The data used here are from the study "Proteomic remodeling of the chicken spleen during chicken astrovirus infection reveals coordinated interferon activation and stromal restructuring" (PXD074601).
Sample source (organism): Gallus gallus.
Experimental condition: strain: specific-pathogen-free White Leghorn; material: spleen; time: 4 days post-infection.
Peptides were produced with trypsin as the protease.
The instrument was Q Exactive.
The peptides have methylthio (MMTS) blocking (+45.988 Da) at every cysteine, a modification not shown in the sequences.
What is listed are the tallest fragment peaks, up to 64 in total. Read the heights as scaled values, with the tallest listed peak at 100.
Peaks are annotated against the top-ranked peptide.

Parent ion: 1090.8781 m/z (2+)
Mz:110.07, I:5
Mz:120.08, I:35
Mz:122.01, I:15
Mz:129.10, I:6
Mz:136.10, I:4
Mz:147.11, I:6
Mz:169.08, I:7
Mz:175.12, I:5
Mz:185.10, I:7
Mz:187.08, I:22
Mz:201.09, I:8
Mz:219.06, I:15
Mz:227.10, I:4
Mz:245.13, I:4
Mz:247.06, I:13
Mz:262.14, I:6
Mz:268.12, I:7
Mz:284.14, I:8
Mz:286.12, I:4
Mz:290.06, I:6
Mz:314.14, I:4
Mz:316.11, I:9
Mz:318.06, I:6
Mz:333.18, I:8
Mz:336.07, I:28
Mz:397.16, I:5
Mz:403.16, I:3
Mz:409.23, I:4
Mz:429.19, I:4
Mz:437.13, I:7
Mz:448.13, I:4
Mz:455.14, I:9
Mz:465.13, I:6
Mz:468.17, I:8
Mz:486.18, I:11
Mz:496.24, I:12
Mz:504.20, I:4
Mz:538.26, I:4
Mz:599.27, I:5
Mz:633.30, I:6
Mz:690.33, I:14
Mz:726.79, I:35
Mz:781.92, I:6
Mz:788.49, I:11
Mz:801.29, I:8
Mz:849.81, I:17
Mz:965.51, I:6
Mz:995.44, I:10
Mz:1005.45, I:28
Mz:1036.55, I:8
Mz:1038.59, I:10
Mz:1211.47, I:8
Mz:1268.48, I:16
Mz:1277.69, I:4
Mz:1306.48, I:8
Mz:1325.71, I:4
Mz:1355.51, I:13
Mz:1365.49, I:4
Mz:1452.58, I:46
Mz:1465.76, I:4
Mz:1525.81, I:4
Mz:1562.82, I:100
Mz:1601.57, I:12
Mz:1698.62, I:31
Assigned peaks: 147.11 -> y1 +K; 262.14 -> y2 +D; 333.18 -> y3 +A; 496.24 -> y4 +Y; 633.30 -> y5 +H; 690.33 -> y6 +G; 1005.45 -> y9 +PSM; 1211.47 -> y11 +GC; 1268.48 -> y12 +G; 1355.51 -> y13 +S; 1452.58 -> y14 +P; 726.79 -> y14^2+; 1601.57 -> y15 +C; 801.29 -> y15^2+; 1698.62 -> y16 +P; 849.81 -> y16^2+; 336.07 -> b3 +EGC; 318.06 -> b3-18; 465.13 -> b4-18; 219.06 -> internal PC-28; 245.13 -> internal FP; 247.06 -> internal PC; 429.19 -> internal GHYA; 448.13 -> internal PSGGC; 110.07 -> immonium H; 120.08 -> immonium F
Proposed peptides:
1. EGCFPCPSGGCPSMGHYADK	almost certain
Modifications: only the fixed ones
Elemental formula: C88H129N23O28S7
Backbone bonds with an ion: 14 of 19
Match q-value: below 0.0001